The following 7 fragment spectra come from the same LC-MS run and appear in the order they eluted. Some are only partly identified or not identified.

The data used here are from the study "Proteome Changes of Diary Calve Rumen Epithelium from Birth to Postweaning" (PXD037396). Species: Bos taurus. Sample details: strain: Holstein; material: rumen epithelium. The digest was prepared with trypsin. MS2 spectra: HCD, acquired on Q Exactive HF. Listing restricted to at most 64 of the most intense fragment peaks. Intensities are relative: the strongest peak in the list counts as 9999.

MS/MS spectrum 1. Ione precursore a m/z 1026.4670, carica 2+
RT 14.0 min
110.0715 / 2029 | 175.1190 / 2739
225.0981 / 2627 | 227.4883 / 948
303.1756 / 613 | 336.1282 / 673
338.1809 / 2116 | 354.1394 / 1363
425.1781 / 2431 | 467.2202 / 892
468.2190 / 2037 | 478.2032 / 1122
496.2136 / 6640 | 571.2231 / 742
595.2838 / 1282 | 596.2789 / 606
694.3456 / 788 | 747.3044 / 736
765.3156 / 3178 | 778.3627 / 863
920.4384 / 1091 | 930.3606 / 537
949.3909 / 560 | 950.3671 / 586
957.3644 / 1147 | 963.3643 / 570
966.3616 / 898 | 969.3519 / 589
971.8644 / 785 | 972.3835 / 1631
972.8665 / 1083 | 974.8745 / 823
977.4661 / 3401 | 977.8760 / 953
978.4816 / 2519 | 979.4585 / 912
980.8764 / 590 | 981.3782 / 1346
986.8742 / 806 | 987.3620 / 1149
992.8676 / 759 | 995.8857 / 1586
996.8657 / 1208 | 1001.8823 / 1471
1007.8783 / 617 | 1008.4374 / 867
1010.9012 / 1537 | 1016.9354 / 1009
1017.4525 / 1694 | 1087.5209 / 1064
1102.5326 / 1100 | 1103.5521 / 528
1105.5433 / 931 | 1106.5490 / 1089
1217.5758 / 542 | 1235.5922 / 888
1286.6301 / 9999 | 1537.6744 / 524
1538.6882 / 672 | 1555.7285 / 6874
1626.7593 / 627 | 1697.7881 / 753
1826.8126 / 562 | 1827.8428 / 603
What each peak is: {"y1 +R": 175.12, "y2 +Q": 303.18, "y10": 1102.53, "y11 2+ +S": 595.28, "y12 +P": 1286.63, "y15 +PGD": 1555.73, "y15 2+": 778.36, "y16 +A": 1626.76, "y17 +A": 1697.79, "b2 +HS": 225.10, "b3 +E": 354.14, "b4 +A": 425.18, "b5 +A": 496.21, "b8 +PGD": 765.32, "b10 +PS": 949.39, "y15-NH3": 1538.69, "b3-H2O": 336.13, "b5-H2O": 478.20, "b8-H2O": 747.30, "a5": 468.22, "parent-NH3 2+": 1017.45, "imm(H)": 110.07}
Rank 1: HSEAAPGDPSPASSSLQEQR with an M+1 precursor [90%]
Bonds covered: 9 of 19
Precursor neutral mass: 2050.919 Da (M+1 peak)
Stretches of unproven order: H1-S2, P6-D8, P11-E18

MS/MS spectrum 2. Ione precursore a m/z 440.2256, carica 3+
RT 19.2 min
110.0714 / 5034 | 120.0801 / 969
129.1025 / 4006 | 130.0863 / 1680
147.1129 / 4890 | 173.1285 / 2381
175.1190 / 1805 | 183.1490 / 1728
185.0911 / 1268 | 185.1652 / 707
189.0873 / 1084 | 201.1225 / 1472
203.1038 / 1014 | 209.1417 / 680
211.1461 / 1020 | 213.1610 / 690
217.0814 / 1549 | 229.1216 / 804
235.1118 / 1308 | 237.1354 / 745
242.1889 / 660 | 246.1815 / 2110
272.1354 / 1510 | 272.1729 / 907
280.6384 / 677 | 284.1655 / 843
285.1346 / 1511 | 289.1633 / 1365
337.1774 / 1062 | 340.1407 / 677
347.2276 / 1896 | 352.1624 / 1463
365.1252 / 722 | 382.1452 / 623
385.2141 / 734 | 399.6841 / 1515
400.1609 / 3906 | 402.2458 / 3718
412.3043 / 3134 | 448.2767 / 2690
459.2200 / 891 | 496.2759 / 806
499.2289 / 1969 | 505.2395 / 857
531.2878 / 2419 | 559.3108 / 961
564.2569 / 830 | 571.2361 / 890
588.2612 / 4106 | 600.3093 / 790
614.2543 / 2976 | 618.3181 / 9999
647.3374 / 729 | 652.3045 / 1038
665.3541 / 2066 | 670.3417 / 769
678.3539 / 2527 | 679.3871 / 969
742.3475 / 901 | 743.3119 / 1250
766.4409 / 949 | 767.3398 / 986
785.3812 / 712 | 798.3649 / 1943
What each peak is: {"y1 +R": 175.12, "y2 +N": 289.16, "y3 +L": 402.25, "y4 +E": 531.29, "y5 +S": 618.32, "b2 +N(+0.98)T": 217.08, "b4 +KN": 459.22, "b5 +E": 588.26, "y2-NH3": 272.14, "y5-H2O": 600.31, "b5-NH3": 571.24, "a2": 189.09}
Rank 1: N(+0.98)TKNEISELNR [80%] or NTKN(+0.98)EISELNR [15%]
Precursor neutral mass: 1317.655 Da

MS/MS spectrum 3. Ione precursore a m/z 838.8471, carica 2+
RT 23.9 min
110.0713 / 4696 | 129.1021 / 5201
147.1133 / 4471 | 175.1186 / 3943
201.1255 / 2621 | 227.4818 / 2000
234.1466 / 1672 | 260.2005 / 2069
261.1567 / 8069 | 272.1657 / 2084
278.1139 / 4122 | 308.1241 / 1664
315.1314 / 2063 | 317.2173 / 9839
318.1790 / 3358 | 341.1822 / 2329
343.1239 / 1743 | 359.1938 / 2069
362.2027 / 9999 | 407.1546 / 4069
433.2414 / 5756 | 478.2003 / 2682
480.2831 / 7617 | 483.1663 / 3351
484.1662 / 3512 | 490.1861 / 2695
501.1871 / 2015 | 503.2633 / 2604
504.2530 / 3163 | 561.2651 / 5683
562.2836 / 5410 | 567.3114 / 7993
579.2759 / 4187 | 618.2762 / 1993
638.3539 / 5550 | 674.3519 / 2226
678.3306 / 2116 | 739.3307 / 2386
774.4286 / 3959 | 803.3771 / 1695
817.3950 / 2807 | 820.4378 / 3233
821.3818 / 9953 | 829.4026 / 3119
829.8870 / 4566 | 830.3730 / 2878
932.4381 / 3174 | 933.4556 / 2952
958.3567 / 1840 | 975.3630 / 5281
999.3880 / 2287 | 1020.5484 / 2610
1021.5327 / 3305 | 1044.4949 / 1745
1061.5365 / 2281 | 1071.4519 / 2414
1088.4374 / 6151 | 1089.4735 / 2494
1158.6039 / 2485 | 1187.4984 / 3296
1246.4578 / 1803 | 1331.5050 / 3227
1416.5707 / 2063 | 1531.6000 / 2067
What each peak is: {"y1 +K": 147.11, "y2 +N": 261.16, "y3 +G": 318.18, "y6 +SC(+57.02)I": 678.33, "y8 +C(+57.02)D(+21.98)": 975.36, "y9 +L": 1088.44, "y10 +V": 1187.50, "b5": 490.19, "b9": 999.39, "y1-H2O": 129.10, "b4-H2O": 343.12}
Rank 1: SGSEEVLC(+57.02)DSC(+57.02)IGNK and a sodium ion in place of a proton (+21.982 Da), position not fixed by the fragments [90%]
Precursor neutral mass: 1675.680 Da

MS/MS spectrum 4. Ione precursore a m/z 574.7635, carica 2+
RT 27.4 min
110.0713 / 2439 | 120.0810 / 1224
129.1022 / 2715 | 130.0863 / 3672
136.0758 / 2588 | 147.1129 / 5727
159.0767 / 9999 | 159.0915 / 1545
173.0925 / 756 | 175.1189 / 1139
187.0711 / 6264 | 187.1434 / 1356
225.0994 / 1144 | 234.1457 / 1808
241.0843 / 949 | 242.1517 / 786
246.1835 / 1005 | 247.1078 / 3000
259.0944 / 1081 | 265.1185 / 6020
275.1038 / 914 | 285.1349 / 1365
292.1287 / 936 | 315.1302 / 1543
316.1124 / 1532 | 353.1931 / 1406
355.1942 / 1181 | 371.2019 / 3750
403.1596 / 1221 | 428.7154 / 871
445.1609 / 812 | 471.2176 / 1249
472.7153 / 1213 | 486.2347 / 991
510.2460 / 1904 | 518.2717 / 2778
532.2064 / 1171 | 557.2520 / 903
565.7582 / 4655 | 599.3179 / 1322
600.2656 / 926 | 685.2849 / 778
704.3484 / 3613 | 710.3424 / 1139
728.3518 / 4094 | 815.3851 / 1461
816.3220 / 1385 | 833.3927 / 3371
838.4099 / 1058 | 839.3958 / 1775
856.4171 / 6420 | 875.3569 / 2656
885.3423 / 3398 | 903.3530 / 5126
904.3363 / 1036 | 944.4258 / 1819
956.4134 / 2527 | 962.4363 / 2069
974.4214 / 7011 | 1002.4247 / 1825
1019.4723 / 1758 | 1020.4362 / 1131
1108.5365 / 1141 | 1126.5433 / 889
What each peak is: {"y1 +K": 147.11, "y2 +V": 246.18, "y6": 728.35, "y7 +Q": 856.42, "y7 2+": 428.72, "y8 +Y": 1019.47, "y8 2+": 510.25, "b5": 685.28, "b6 +M": 816.32, "b7 +S": 903.35, "b8 +V": 1002.42, "y1-H2O": 129.10, "y1-NH3": 130.09, "y6-H2O": 710.34, "y7-H2O": 838.41, "y7-NH3": 839.40, "b2-H2O": 275.10, "b3-H2O": 403.16, "b7-H2O": 885.34, "a2": 265.12, "a7": 875.36, "a8": 974.42, "parent-H2O 2+": 565.76, "imm(Y)": 136.08}
Rank 1: EYQELMSVK plus a sodium ion in place of a proton (+21.982 Da), site not determined [90%]
Precursor neutral mass: 1147.512 Da

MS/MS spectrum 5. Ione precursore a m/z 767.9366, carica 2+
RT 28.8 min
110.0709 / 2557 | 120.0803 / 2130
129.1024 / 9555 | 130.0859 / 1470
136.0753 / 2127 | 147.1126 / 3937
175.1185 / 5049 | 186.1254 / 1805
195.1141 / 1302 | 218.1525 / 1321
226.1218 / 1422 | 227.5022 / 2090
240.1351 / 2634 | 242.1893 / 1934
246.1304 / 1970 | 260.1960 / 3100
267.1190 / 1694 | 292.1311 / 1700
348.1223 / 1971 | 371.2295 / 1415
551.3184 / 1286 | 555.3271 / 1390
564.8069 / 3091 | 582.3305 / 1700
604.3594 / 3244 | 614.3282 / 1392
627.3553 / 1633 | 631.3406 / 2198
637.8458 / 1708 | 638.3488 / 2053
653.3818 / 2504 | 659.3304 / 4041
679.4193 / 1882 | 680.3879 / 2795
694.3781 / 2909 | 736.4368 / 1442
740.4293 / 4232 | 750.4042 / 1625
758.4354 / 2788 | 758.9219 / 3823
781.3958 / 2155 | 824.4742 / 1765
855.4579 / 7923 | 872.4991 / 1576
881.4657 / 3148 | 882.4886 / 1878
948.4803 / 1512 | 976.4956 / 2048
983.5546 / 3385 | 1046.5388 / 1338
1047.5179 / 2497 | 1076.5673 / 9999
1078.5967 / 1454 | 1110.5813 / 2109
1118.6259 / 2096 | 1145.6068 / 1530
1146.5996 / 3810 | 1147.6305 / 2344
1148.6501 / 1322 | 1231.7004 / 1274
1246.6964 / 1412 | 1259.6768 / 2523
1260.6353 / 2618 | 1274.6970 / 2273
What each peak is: {"y1 +K": 147.11, "y2 +L": 260.20, "y4 +YQ": 551.32, "y5 +K": 679.42, "y10 2+": 653.38, "b5": 627.36, "b6 +I": 740.43, "b7 +D": 855.46, "b8 +K": 983.55, "b9 +Y": 1146.60, "b10 +Q": 1274.70, "b10 2+": 637.85, "b11 2+ +L": 694.38, "y1-H2O": 129.10, "y1-NH3": 130.09, "y3-NH3": 371.23, "b9-H2O 2+": 564.81, "a9": 1118.63, "parent-H2O 2+": 758.44, "parent-NH3 2+": 758.92, "imm(Y)": 136.08, "b10 2+ isotope": 638.35}
Rank 1: LDRELIDKYQLK with an M+1 precursor [99%]
Bonds covered: 8 of 11
Precursor neutral mass: 1533.859 Da (M+1 peak)
Stretches of unproven order: L1-D2, R3-L5

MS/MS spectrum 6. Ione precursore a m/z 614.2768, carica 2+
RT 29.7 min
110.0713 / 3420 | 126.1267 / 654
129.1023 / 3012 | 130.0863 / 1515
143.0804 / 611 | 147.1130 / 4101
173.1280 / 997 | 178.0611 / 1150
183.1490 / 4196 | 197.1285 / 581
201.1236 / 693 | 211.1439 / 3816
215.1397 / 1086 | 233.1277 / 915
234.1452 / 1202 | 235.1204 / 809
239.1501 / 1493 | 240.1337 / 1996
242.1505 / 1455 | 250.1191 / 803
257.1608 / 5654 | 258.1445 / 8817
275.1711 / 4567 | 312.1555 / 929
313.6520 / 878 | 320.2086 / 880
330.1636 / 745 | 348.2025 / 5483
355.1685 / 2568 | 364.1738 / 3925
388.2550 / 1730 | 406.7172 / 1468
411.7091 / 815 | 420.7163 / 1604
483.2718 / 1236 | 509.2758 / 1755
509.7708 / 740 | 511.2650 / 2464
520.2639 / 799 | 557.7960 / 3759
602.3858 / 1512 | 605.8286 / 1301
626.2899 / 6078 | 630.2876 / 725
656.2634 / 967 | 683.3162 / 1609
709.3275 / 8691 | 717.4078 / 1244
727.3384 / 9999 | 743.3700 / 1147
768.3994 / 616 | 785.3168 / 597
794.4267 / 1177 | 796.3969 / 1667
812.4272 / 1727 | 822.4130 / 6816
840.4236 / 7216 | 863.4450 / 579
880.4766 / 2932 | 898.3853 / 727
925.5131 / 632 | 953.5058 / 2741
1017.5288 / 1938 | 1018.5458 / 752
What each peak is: {"y1 +K": 147.11, "y2 +S": 234.15, "y5 +FC(+57.02)N(+0.98)": 656.26, "y6 +E": 785.32, "y7 +L": 898.39, "b2 +LS": 201.12, "b3 +E": 330.16, "y1-H2O": 129.10, "y1-NH3": 130.09, "b3-H2O": 312.16, "a2": 173.13}
Rank 1: LSELEFC(+57.02)N(+0.98)SK [75%]
Precursor neutral mass: 1226.539 Da

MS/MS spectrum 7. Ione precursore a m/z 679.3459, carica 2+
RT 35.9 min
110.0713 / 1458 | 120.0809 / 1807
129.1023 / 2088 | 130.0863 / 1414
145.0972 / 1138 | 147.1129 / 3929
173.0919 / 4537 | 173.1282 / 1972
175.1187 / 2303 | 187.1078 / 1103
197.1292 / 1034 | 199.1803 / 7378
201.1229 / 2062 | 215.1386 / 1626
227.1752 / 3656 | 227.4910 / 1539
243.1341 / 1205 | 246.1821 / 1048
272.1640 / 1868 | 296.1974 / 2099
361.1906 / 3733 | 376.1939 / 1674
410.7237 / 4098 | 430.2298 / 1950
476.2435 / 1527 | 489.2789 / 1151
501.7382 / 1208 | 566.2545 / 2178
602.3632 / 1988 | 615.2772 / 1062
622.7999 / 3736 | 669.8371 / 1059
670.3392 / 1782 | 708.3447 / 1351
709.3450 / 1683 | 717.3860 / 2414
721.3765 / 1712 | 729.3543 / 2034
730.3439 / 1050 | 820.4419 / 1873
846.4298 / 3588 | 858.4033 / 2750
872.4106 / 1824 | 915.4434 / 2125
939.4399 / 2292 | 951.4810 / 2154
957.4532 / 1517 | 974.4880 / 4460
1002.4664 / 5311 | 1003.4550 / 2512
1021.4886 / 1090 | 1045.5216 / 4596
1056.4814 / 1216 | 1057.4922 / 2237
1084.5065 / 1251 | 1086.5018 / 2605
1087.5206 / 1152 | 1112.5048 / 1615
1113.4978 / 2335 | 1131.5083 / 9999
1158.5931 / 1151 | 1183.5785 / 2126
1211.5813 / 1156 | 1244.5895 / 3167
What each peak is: no ion series assigned
Rank 1: not identified
Precursor neutral mass: 1356.677 Da